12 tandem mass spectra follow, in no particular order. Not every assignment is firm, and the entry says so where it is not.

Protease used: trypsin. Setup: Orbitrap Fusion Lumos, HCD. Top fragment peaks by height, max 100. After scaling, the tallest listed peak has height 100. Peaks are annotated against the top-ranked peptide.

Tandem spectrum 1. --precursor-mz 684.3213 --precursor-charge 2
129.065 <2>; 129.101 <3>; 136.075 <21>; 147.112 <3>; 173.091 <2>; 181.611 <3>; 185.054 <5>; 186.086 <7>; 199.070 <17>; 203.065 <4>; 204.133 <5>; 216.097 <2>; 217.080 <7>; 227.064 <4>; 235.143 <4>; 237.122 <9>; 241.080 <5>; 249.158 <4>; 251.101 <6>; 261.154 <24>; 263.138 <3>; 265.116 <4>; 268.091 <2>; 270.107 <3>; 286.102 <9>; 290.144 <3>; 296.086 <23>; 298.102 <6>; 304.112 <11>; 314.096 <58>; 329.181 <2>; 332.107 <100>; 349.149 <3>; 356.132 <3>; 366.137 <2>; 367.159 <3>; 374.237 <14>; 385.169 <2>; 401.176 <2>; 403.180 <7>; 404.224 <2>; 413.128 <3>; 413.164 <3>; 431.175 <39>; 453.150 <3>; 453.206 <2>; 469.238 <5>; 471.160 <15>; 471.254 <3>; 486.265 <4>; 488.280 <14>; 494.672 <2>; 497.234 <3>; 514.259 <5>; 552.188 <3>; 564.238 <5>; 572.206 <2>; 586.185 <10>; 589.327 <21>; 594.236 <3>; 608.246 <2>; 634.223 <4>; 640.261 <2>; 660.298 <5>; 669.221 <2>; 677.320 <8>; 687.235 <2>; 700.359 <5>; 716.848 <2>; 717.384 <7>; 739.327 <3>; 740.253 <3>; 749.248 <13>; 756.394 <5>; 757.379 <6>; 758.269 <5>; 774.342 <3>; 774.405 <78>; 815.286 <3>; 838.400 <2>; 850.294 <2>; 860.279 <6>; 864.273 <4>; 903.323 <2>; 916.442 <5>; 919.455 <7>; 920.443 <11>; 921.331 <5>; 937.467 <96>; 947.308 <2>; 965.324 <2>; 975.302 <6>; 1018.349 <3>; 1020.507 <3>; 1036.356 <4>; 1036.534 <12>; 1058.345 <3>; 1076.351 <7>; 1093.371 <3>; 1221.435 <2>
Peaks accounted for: 147.11 = y_1; 204.13 = y_2; 261.15 = y_3; 374.24 = y_4; 488.28 = y_5; 589.33 = y_6; 717.38 = y_7; 774.41 = y_8; 937.47 = y_9; 469.24 = y_9(2+); 1036.53 = y_10; 203.07 = b_2; 332.11 = b_3; 431.18 = b_4; 594.24 = b_5; 129.10 = y_1-18; 471.25 = y_5-17; 700.36 = y_7-17; 756.39 = y_8-18; 757.38 = y_8-17; 919.46 = y_9-18; 920.44 = y_9-17; 185.05 = b_2-18; 314.10 = b_3-18; 413.16 = b_4-18; 304.11 = a_3; 403.18 = a_4; 186.09 = GQ internal; 199.07 = SE-18 internal; 216.10 = TN internal; 217.08 = SE internal; 235.14 = VY-28 internal; 263.14 = VY internal; 329.18 = TNI internal; 349.15 = YGQ internal; 401.18 = GQTN internal; 136.08 = immonium Y
Best hit: (fo)-SSEVYGQTNIGGK
How sure: moderate, 80%
Close rivals: S(fo)SEVYGQTNIGGK - very low, 5%; SS(fo)EVYGQTNIGGK - very low, 5%

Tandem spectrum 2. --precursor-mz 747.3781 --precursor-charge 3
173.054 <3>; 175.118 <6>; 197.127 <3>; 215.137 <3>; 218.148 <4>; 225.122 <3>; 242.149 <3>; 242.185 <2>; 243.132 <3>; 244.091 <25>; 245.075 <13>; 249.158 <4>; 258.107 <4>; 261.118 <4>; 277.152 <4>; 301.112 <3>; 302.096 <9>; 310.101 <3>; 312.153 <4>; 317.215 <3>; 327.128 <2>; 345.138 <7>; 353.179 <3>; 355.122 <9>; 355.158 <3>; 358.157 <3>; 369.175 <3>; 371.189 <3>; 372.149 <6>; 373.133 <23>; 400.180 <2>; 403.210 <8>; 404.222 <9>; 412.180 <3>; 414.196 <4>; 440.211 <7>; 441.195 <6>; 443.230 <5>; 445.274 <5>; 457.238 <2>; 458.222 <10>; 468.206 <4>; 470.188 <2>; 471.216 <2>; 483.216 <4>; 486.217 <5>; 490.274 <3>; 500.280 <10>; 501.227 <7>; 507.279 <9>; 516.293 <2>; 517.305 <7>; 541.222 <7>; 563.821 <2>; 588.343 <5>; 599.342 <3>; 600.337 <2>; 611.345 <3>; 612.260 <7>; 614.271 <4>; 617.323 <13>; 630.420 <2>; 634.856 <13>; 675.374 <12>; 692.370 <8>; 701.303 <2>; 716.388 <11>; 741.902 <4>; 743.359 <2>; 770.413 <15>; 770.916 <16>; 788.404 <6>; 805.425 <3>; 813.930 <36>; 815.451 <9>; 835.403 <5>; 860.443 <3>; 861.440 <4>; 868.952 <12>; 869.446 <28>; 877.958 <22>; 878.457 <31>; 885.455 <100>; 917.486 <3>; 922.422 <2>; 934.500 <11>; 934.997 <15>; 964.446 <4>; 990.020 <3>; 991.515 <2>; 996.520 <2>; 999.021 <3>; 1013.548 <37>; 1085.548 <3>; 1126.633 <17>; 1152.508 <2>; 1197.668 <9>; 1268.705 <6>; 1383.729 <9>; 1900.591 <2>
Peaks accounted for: 175.12 = y_1; 403.21 = y_3; 516.29 = y_4; 788.40 = y_7; 885.46 = y_8; 443.23 = y_8(2+); 1013.55 = y_9; 507.28 = y_9(2+); 1126.63 = y_10; 563.82 = y_10(2+); 1197.67 = y_11; 599.34 = y_11(2+); 1268.71 = y_12; 634.86 = y_12(2+); 1383.73 = y_13; 692.37 = y_13(2+); 741.90 = y_14(2+); 770.41 = y_15(2+); 813.93 = y_16(2+); 877.96 = y_17(2+); 934.50 = y_18(2+); 999.02 = y_19(2+); 244.09 = b_3; 373.13 = b_4; 486.22 = b_5; 614.27 = b_6; 701.30 = b_7; 996.52 = y_9-17; 868.95 = y_17-18(2+); 869.45 = y_17-17(2+); 990.02 = y_19-18(2+); 355.12 = b_4-18; 468.21 = b_5-18; 345.14 = a_4; 458.22 = a_5; 173.05 = GD internal; 197.13 = TL-18 internal; 215.14 = TL internal; 242.15 = IQ internal; 242.19 = IK internal; 243.13 = Q(deam)I internal; 245.08 = DQ(deam) internal; 258.11 = DAA internal; 302.10 = GDQ(deam) internal; 358.16 = DQ(deam)I internal; 371.19 = Q(deam)IQ internal; 770.92 = y_15(2+)+i; 878.46 = y_17(2+)+i; 935.00 = y_18(2+)+i
Best hit: AGDQ(deam)IQSGVDAAIKPGNTLPMR
How sure: very high, 98%

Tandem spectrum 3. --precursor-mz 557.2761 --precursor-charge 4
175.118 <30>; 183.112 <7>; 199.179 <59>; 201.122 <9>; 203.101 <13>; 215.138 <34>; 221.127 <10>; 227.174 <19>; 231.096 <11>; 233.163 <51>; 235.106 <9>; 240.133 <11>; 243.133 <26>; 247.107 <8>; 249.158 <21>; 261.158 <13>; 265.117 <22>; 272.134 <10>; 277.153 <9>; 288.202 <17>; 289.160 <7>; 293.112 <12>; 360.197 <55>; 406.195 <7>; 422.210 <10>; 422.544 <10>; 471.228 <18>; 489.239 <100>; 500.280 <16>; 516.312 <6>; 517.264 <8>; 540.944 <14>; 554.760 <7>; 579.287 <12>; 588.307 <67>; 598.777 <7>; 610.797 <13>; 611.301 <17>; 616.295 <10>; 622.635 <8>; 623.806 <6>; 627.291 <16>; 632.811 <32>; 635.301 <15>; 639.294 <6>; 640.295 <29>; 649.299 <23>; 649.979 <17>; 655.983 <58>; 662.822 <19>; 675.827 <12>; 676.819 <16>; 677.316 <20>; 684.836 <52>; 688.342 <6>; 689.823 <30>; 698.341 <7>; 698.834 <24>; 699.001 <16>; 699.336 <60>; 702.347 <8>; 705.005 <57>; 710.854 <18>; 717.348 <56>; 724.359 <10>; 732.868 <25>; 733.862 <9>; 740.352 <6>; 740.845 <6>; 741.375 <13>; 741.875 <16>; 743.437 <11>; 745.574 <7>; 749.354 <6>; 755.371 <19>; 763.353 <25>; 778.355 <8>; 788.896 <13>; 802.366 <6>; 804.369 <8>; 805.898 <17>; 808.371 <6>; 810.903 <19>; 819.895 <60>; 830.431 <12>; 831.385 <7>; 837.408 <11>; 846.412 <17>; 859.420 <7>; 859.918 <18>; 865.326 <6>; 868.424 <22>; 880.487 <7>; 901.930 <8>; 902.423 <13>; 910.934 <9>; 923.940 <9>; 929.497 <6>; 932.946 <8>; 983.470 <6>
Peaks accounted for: none made
Best hit: no peptide assigned

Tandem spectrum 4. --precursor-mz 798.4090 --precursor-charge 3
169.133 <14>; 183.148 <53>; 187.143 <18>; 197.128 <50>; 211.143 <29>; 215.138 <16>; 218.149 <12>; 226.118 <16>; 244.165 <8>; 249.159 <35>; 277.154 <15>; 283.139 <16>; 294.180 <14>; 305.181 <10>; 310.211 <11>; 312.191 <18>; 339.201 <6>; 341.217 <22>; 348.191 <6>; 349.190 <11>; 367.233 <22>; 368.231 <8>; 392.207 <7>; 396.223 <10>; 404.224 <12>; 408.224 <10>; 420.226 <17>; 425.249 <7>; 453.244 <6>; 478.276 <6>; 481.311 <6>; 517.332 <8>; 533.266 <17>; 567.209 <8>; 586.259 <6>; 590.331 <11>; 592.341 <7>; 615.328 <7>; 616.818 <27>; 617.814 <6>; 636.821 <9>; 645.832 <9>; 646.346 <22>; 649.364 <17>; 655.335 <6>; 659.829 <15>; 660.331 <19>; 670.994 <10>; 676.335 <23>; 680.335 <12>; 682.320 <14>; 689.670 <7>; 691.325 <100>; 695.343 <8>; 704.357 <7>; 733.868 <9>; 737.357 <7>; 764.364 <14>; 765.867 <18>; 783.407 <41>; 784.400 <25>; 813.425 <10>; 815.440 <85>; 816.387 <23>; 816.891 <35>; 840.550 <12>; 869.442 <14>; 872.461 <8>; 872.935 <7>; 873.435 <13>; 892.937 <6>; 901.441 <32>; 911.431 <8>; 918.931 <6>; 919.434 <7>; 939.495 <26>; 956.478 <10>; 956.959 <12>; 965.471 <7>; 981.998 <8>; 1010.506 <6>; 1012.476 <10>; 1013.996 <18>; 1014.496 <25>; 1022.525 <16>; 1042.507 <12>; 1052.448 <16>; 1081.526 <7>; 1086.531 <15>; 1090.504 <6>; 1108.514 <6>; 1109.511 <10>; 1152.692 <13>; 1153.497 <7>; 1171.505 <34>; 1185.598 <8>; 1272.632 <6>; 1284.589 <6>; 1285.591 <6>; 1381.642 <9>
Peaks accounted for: 404.22 = y_4; 533.27 = y_5; 646.35 = y_6; 783.41 = y_7; 392.21 = y_7(2+); 939.50 = y_9; 1086.53 = y_10; 1185.60 = y_11; 1272.63 = y_12; 636.82 = y_12(2+); 680.34 = y_13(2+); 737.36 = y_14(2+); 765.87 = y_15(2+); 816.39 = y_16(2+); 872.94 = y_17(2+); 901.44 = y_18(2+); 965.47 = y_19(2+); 1014.00 = y_20(2+); 1042.51 = y_21(2+); 695.34 = y_21(3+); 197.13 = b_2; 310.21 = b_3; 367.23 = b_4; 592.34 = b_6; 649.36 = b_7; 733.87 = y_15-64(2+); 869.44 = y_18-64(2+); 892.94 = y_18-17(2+); 956.96 = y_19-17(2+); 982.00 = y_20-64(2+); 1010.51 = y_21-64(2+); 169.13 = a_2; 283.14 = GPQ internal; 396.22 = IGPQ internal; 816.89 = y_16(2+)+i; 873.44 = y_17(2+)+i; 1014.50 = y_20(2+)+i
Best hit: (+26)-LGIGPQGLTGNSSVM(ox)GVHIESAAR
How sure: high, 85%

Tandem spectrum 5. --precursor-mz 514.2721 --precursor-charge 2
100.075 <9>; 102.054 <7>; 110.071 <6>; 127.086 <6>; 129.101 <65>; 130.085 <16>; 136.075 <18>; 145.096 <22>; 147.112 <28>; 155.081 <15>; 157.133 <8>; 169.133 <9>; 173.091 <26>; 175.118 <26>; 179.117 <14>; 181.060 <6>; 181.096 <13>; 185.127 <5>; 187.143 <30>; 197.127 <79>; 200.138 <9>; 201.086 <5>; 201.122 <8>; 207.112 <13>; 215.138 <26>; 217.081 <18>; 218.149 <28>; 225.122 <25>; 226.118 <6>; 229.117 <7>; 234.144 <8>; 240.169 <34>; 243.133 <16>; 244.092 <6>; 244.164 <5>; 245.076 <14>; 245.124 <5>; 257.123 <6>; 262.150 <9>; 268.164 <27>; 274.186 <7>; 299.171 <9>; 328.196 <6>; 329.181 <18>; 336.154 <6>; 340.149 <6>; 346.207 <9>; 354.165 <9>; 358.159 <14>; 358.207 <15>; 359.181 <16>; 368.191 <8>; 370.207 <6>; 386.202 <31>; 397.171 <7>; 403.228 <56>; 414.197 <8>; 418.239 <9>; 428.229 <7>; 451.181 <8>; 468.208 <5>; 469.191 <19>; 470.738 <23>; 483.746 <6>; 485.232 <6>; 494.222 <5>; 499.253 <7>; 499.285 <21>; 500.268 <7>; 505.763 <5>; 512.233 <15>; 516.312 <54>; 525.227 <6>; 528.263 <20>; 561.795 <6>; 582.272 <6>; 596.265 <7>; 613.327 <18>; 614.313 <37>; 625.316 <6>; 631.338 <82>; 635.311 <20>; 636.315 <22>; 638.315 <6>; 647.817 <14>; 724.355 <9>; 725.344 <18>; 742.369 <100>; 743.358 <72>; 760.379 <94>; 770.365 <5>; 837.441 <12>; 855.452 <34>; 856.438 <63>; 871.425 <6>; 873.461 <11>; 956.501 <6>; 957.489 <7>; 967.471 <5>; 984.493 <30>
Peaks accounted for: 147.11 = y_1; 218.15 = y_2; 346.21 = y_3; 403.23 = y_4; 516.31 = y_5; 631.34 = y_6; 742.37 = y_7; 855.45 = y_8; 428.23 = y_8(2+); 956.50 = y_9; 173.09 = b_2; 512.23 = b_5; 625.32 = b_6; 129.10 = y_1-18; 130.09 = y_1-17; 200.14 = y_2-18; 201.12 = y_2-17; 328.20 = y_3-18; 329.18 = y_3-17; 386.20 = y_4-17; 499.29 = y_5-17; 613.33 = y_6-18; 614.31 = y_6-17; 724.36 = y_7-18; 725.34 = y_7-17; 837.44 = y_8-18; 155.08 = b_2-18; 268.16 = b_3-18; 494.22 = b_5-18; 145.10 = a_2; 505.76 = precursor-17(2+); 257.12 = GQA internal; 299.17 = LGQ internal; 340.15 = LE(-h2o)D internal; 370.21 = LGQA internal; 397.17 = E(-h2o)DLG internal; 414.20 = DLGQ internal
Best hit: ATLE(-h2o)DLGQAK
How sure: low, 50%
Close rivals: ATLED(-h2o)LGQAK - low, 40%

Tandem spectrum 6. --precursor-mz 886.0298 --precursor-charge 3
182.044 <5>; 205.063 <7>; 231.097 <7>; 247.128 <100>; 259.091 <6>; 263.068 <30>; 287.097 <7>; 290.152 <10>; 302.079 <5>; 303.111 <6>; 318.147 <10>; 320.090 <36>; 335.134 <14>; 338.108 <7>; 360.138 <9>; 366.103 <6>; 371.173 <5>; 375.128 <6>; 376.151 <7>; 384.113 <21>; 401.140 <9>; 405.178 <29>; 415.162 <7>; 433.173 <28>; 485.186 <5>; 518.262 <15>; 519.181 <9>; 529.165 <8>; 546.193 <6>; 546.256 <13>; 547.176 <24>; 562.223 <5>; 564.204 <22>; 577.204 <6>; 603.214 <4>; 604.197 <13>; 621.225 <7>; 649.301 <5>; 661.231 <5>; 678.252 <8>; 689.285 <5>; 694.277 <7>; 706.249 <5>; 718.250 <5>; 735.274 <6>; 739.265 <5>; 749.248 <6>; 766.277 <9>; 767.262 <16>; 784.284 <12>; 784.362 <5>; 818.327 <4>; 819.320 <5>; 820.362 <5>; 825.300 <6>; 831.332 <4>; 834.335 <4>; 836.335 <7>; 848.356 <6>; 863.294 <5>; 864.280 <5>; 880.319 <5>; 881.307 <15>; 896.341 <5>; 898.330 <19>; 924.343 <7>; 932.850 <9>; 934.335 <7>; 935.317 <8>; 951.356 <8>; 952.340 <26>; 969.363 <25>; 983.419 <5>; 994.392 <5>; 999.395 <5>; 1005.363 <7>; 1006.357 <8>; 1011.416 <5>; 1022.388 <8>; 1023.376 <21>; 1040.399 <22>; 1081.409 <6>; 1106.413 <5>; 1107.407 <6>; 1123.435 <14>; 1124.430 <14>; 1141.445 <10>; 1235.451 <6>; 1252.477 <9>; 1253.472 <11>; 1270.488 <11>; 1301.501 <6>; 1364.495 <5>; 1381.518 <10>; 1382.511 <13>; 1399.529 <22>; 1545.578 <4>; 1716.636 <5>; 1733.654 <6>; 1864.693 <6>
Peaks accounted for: 247.13 = y_2; 287.10 = b_4; 401.14 = b_5; 564.20 = b_6; 621.23 = b_7; 784.28 = b_8; 898.33 = b_9; 969.36 = b_10; 1040.40 = b_11; 1141.45 = b_12; 1270.49 = b_13; 1399.53 = b_14; 1733.65 = b_17; 1864.69 = b_18; 546.26 = y_5-18; 384.11 = b_5-17; 546.19 = b_6-18; 547.18 = b_6-17; 603.21 = b_7-18; 604.20 = b_7-17; 766.28 = b_8-18; 767.26 = b_8-17; 880.32 = b_9-18; 881.31 = b_9-17; 951.36 = b_10-18; 952.34 = b_10-17; 1022.39 = b_11-18; 1023.38 = b_11-17; 1123.44 = b_12-18; 1124.43 = b_12-17; 1252.48 = b_13-18; 1253.47 = b_13-17; 1381.52 = b_14-18; 1382.51 = b_14-17; 1545.58 = b_15-17; 1716.64 = b_17-17; 205.06 = M(ox)G internal; 231.10 = TE internal; 259.09 = EE internal; 263.07 = DM(ox) internal; 303.11 = GNM internal; 318.15 = M(ox)GI internal; 320.09 = DM(ox)G internal; 335.13 = GNY internal; 360.14 = TEE internal; 376.15 = IDM(ox) internal; 433.17 = IDM(ox)G internal
Best hit: GGDGNYGYNAATEEYGNMIDM(ox)GILD
How sure: high, 95%

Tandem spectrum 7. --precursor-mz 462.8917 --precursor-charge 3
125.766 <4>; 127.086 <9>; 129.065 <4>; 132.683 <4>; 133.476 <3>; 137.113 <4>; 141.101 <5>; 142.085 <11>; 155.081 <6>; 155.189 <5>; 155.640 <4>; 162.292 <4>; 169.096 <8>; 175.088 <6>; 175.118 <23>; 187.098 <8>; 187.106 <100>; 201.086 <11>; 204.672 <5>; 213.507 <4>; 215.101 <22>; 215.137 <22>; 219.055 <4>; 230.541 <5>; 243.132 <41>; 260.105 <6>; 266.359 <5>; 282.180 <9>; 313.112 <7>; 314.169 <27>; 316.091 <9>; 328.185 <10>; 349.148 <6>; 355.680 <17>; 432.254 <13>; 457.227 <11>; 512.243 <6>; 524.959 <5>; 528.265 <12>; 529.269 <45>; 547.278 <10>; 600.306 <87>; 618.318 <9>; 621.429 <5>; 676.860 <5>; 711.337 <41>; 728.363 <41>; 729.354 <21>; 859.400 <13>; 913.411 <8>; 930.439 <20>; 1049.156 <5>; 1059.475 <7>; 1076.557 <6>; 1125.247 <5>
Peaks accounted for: none made
Best hit: no peptide assigned

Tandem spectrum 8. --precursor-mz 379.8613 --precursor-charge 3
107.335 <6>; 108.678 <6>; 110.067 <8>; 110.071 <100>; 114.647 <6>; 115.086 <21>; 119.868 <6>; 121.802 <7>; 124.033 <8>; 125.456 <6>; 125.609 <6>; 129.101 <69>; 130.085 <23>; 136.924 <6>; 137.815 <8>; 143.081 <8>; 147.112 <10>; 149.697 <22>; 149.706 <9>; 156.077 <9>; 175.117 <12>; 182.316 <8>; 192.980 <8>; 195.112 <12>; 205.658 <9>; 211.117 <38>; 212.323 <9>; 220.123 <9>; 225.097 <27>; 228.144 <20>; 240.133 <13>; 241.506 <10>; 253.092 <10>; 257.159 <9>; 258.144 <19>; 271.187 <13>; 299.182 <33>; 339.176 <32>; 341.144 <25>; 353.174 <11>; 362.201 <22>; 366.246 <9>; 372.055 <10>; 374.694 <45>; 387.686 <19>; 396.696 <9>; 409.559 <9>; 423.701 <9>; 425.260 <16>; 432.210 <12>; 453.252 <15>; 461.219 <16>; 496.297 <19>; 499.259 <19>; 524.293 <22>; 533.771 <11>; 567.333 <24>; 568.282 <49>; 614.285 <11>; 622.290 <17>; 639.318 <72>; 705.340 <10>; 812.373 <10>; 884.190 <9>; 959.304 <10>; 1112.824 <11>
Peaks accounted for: 147.11 = y_1; 362.20 = y_3; 499.26 = y_4; 614.29 = y_5; 533.77 = y_9(2+); 143.08 = b_2; 299.18 = b_3; 524.29 = b_5; 639.32 = b_6; 432.21 = b_8(2+); 129.10 = y_1-18; 130.09 = y_1-17; 257.16 = y_2-18; 258.14 = y_2-17; 622.29 = b_6-17; 115.09 = a_2; 271.19 = a_3; 496.30 = a_5; 341.14 = PQD internal; 453.25 = ARPQ internal; 110.07 = immonium H
Best hit: AARPQDHSQK
How sure: very high, 99%

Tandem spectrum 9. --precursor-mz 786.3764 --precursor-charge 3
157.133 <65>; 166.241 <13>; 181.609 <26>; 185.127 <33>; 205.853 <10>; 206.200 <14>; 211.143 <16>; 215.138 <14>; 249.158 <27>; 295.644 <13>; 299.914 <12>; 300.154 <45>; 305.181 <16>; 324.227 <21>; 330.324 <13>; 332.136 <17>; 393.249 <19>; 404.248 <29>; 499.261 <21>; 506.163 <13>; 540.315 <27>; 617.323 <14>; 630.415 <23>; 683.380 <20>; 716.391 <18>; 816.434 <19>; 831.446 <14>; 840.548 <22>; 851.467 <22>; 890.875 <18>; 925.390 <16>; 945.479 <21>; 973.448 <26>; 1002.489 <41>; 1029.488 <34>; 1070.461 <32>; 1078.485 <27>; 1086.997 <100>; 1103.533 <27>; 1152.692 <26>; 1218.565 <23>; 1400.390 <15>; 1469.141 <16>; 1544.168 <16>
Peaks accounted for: 393.25 = y_3; 540.32 = y_4; 816.43 = y_6; 945.48 = y_7; 1002.49 = y_8; 1103.53 = y_9; 1218.57 = y_10; 1029.49 = y_17(2+); 1087.00 = y_18(2+); 185.13 = b_2; 300.15 = b_3; 683.38 = b_6; 851.47 = b_8; 1078.49 = y_18-17(2+); 157.13 = a_2; 499.26 = DLNR internal
Best hit: AIDLNRPAC(cam)QDTGEIM(diox)FFVK
How sure: high, 85%

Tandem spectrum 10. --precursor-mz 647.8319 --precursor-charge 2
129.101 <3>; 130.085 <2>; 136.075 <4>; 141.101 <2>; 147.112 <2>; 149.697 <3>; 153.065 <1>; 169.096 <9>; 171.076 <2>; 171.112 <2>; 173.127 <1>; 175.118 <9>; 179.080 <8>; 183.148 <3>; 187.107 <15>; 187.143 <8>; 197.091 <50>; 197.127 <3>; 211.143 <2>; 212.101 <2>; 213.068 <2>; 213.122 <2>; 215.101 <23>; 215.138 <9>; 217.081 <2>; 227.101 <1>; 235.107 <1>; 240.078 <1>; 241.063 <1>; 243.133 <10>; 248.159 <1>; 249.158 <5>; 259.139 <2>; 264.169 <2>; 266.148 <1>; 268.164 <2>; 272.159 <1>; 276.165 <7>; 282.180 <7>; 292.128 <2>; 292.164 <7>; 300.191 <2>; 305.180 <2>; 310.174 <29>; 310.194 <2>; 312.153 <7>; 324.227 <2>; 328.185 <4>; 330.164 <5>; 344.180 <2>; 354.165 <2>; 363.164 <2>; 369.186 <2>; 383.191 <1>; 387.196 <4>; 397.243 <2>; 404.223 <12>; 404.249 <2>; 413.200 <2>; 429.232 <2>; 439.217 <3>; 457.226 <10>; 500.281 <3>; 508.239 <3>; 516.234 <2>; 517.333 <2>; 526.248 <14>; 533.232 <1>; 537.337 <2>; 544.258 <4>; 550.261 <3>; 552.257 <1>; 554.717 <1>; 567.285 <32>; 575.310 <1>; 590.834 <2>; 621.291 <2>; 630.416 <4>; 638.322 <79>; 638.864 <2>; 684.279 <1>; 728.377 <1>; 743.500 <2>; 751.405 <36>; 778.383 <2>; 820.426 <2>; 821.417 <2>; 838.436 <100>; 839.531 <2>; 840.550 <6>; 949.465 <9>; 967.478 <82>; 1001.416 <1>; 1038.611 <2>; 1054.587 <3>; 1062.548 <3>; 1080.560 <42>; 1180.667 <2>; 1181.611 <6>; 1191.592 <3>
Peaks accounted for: 175.12 = y_1; 276.17 = y_2; 404.22 = y_3; 567.29 = y_4; 638.32 = y_5; 751.41 = y_6; 838.44 = y_7; 967.48 = y_8; 1080.56 = y_9; 1181.61 = y_10; 215.10 = b_2; 328.19 = b_3; 457.23 = b_4; 544.26 = b_5; 728.38 = b_7; 259.14 = y_2-17; 387.20 = y_3-17; 550.26 = y_4-17; 621.29 = y_5-17; 820.43 = y_7-18; 821.42 = y_7-17; 949.47 = y_8-18; 1062.55 = y_9-18; 197.09 = b_2-18; 310.17 = b_3-18; 439.22 = b_4-18; 526.25 = b_5-18; 187.11 = a_2; 300.19 = a_3; 429.23 = a_4; 187.14 = TL-28 internal; 197.13 = TL-18 internal; 215.14 = TL internal; 217.08 = ES internal; 235.11 = AY internal; 243.13 = LE internal; 272.16 = SIA internal; 292.13 = YQ internal; 312.15 = LES-18 internal; 330.16 = LES internal; 344.18 = TLE internal; 363.16 = AYQ internal; 136.08 = immonium Y
Best hit: (ac)-ATLESIAYQTR
How sure: high, 85%

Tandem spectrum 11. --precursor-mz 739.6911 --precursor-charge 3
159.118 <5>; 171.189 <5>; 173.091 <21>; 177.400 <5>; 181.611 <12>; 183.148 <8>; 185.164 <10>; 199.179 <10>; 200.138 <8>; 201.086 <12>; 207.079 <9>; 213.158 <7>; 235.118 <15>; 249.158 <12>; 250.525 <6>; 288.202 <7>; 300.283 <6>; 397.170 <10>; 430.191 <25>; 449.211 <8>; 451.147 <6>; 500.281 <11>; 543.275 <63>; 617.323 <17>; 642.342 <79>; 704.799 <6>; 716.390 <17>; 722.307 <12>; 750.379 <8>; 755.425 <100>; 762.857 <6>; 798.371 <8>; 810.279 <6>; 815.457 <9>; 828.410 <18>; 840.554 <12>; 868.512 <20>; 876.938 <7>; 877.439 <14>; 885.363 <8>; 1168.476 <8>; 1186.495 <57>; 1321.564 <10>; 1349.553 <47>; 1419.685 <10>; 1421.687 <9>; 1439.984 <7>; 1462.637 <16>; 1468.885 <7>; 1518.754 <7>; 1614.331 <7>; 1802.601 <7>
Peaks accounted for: 430.19 = y_4; 543.28 = y_5; 642.34 = y_6; 755.43 = y_7; 868.51 = y_8; 1419.69 = y_13; 1518.75 = y_14; 828.41 = y_15(2+); 876.94 = y_16(2+); 201.09 = b_2; 798.37 = b_7; 1186.50 = b_11; 1349.55 = b_12; 1462.64 = b_13; 1168.48 = b_11-18; 173.09 = a_2; 1321.56 = a_12; 185.16 = IV-28 internal; 213.16 = IV internal; 235.12 = PH internal; 397.17 = LN(-nh3)AD internal; 449.21 = PHVD internal
Best hit: AEYTPHVDTGDYIIVLN(-nh3)ADK
How sure: moderate, 70%

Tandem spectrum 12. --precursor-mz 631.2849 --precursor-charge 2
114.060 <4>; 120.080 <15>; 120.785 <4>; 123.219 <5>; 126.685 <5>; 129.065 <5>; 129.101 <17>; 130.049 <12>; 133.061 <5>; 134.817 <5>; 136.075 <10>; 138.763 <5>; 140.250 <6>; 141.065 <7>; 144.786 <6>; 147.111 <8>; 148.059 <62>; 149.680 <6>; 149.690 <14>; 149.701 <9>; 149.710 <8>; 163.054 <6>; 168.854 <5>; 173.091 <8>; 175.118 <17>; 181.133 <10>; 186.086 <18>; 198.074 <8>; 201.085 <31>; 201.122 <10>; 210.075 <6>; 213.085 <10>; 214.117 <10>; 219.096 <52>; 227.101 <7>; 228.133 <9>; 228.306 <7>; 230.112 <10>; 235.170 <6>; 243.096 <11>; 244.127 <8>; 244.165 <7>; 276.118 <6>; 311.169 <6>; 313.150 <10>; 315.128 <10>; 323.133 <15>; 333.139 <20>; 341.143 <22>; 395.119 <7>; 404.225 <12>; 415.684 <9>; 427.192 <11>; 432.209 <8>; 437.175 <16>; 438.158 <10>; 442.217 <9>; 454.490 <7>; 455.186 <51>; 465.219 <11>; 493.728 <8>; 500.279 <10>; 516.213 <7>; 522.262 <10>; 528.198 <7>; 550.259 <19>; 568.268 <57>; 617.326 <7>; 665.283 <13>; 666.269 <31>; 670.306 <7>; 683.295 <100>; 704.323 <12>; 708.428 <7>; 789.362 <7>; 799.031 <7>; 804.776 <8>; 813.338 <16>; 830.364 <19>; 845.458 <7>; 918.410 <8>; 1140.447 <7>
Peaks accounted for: 148.06 = y_1; 219.10 = y_2; 276.12 = y_3; 333.14 = y_4; 432.21 = y_5; 213.09 = b_2; 341.14 = b_3; 455.19 = b_4; 568.27 = b_5; 683.30 = b_6; 830.36 = b_7; 130.05 = y_1-18; 201.09 = y_2-18; 315.13 = y_4-18; 323.13 = b_3-18; 437.18 = b_4-18; 438.16 = b_4-17; 550.26 = b_5-18; 665.28 = b_6-18; 666.27 = b_6-17; 813.34 = b_7-17; 313.15 = a_3; 427.19 = a_4; 129.07 = GA internal; 186.09 = GQ internal; 214.12 = VGG internal; 228.13 = NL internal; 120.08 = immonium F
Best hit: (+26)-EGQNLDFVGGAE
How sure: high, 85%